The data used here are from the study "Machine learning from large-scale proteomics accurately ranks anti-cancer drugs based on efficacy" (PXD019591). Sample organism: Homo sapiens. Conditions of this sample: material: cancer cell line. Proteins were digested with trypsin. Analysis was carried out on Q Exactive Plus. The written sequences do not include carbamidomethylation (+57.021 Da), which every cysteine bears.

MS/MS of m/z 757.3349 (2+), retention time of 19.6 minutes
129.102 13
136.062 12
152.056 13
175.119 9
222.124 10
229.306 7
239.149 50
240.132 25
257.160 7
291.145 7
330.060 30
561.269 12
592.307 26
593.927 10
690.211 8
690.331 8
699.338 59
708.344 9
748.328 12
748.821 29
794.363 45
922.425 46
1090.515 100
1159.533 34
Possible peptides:
1. QKS[Phospho]PAQSDSTTQR: 99%
PTMs: phosphorylation on S3
Molecular formula: C56H97N20O27P
Theoretical neutral mass: 1512.6570 Da
Mass error: -1.1 ppm
Cleavages seen: 6 of 12
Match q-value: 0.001
Protein: AF4/FMR2 family member 4 (AFF4, Q9UHB7)
Protein's organism: Homo sapiens
Neutral mass: 1512.655 Da
Residues whose order the peaks leave open: Q1-K2, P4-A5, S7-D8, S9-Q12
Peak annotations:
- y1, 175.119
- y5, 592.307
- y7, 794.363
- y8, 922.425
- y10, 1090.515
- b2, 257.160
- y11-H3PO4, 1159.533
- b2-H2O, 239.149
- b2-NH3, 240.132
- prec-H3PO4(2+), 708.344
- prec-H2O(2+), 748.328
- prec-NH3(2+), 748.821